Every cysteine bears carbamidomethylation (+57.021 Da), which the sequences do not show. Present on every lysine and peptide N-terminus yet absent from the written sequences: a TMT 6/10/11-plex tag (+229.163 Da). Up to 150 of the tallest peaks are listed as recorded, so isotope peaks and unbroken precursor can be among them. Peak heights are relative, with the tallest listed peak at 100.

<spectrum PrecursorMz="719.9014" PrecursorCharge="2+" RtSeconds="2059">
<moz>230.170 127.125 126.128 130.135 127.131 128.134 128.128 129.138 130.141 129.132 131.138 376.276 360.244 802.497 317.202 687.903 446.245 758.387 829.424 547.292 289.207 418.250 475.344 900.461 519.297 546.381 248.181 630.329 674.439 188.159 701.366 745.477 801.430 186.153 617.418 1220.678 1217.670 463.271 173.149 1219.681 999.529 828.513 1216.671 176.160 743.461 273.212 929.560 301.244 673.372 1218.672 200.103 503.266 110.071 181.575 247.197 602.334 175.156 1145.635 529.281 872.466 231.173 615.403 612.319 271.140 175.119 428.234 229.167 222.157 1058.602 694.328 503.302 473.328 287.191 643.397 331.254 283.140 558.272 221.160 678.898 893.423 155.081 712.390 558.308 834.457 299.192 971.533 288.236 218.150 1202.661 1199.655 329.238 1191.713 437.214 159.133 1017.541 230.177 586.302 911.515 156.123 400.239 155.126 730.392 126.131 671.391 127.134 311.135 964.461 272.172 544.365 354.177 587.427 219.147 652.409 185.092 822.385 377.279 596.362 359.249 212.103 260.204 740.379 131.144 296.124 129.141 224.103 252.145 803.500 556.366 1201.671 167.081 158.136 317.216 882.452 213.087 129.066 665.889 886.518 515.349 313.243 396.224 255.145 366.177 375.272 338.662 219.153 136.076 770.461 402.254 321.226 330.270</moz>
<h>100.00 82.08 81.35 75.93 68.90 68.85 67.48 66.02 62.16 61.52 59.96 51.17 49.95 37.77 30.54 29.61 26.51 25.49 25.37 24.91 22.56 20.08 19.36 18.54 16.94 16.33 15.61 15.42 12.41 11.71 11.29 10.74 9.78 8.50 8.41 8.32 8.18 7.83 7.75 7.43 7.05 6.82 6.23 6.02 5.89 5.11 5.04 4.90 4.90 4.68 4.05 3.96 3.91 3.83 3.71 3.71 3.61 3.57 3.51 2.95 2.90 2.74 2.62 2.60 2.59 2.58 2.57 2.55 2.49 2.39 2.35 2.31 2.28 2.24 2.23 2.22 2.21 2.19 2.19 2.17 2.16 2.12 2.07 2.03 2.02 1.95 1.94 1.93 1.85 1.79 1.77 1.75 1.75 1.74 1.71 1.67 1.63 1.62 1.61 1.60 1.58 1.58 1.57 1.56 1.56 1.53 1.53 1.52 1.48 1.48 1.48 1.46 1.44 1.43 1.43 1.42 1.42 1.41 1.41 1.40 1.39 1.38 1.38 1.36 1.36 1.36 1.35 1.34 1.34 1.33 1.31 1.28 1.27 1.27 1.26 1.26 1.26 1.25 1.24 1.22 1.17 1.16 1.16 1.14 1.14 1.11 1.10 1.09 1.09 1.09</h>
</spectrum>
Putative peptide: SETM[Oxidation]AGAAVK
Match probability: 0.99
Formula: C55[13C]8H109N13[15N]2O20S; Calculated monoisotopic mass: 1437.7903 Da; Precursor mass error: -1.4 ppm; Share of listed intensity explained: 77%; Cleavages seen: 9 of 9; Protein's organism: Mus musculus; Peptide ends: one end was not made by the enzyme
Identified fragments:
376.276: y_1+
475.344: y_2+
546.381: y_3+
617.418: y_4+
674.439: y_5+
745.477: y_6+
317.202: b_1+
446.245: b_2+
547.292: b_3+
694.328: b_4+
822.385: b_6+
893.423: b_7+
964.461: b_8+
359.249: y_1-NH3+
828.513: y_7-CH4SO+
929.560: y_8-CH4SO+
1058.602: y_9-CH4SO+
428.234: b_2-H2O+
529.281: b_3-H2O+
630.329: b_4-CH4SO+
701.366: b_5-CH4SO+
758.387: b_6-CH4SO+
829.424: b_7-CH4SO+
900.461: b_8-CH4SO+
999.529: b_9-CH4SO+
289.207: a_1+
418.250: a_2+
519.297: a_3+
687.903: parent-CH4SO++
200.103: internal-AGA
271.140: internal-AGAA
230.170: cleaved tag
126.128: reporter
126.131: reporter
127.125: reporter
127.131: reporter
127.134: reporter
128.128: reporter
128.134: reporter
129.132: reporter
129.138: reporter
129.141: reporter
130.135: reporter
130.141: reporter
131.138: reporter
131.144: reporter
231.173: cleaved tag M+1
377.279: y_1+ M+1

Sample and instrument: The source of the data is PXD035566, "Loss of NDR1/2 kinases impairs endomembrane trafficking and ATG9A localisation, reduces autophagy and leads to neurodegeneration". Origin (species): Mus musculus. Sample conditions: strain: C57BL/6J background; material: hippocampus; time: postnatal day 20; extract: total proteome (phospho-enrichment flow-through), high-pH reversed-phase fraction; tmt mix: 5 control and 5 Ndr1/2 double knockout hippocampi; fraction: high-pH fraction 4. Cleaved with trypsin. Instrument: Orbitrap Eclipse; fragmentation: HCD.